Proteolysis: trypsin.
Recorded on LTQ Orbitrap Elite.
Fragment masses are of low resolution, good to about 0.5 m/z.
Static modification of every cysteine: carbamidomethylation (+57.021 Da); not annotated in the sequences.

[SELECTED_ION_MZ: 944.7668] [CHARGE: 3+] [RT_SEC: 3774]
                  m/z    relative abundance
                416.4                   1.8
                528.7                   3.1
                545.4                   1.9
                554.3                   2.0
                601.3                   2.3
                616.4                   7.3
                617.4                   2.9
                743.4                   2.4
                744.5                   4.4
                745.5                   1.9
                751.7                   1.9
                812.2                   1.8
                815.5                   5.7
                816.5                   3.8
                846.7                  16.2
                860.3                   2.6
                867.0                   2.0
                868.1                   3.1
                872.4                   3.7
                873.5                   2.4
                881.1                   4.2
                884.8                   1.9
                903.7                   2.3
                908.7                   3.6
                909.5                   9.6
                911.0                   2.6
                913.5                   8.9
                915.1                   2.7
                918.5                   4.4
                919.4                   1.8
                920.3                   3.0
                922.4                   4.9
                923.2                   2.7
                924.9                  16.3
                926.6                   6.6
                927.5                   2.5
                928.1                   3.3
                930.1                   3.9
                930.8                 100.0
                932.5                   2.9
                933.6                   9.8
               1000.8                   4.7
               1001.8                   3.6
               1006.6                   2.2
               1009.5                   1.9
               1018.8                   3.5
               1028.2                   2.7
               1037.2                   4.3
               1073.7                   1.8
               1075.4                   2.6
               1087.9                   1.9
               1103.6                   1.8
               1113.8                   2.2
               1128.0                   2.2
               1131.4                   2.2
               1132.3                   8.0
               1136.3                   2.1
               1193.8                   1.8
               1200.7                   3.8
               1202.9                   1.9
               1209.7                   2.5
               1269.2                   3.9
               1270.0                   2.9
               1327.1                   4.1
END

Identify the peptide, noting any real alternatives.
(carb)-HDCDLLREQYEEEQEAKAELQR (probable)

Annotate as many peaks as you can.
y20³⁺ (846.7) | y5 (616.4) | y8-H2O (926.6) | y7 (815.5) | y6 (744.5) | y20²⁺ (1269.2) | y16²⁺ (1018.8) | y5 iso1 (617.4) | y8-H2O iso1 (927.5) | y6 iso1 (745.5)

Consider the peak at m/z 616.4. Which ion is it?
Identity of m/z 616.4: y5 - the last 5 residues (AELQR), charge 1+.

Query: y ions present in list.
y5, y6, y7, y16 and y20.